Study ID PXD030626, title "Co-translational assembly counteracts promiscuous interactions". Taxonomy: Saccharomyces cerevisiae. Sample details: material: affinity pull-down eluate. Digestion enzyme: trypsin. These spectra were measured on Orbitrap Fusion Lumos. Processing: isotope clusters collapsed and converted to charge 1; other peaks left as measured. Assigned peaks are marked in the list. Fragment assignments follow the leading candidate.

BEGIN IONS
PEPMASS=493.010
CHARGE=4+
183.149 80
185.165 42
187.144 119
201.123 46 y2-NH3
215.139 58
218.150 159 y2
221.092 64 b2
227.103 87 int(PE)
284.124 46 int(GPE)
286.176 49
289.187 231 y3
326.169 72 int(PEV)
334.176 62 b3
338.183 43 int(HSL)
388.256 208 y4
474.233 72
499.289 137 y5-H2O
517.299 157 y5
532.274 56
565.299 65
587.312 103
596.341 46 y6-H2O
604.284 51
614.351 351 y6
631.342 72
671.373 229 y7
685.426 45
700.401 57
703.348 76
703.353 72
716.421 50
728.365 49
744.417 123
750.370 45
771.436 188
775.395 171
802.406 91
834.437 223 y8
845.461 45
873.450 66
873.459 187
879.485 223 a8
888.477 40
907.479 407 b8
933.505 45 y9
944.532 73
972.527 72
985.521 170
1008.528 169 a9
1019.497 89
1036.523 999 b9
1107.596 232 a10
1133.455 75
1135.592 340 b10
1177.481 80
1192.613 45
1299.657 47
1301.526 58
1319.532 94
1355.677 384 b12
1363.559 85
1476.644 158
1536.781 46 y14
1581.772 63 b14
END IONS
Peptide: YGIVHSLHEVYGPEVAAK
Estimated confidence: high, 99%
Other candidates: none close
Modifications: none; Formula: C91H137N23O26; Explained intensity: 62%; Bonds covered: 12 of 17; Observed mass: 1968.011 Da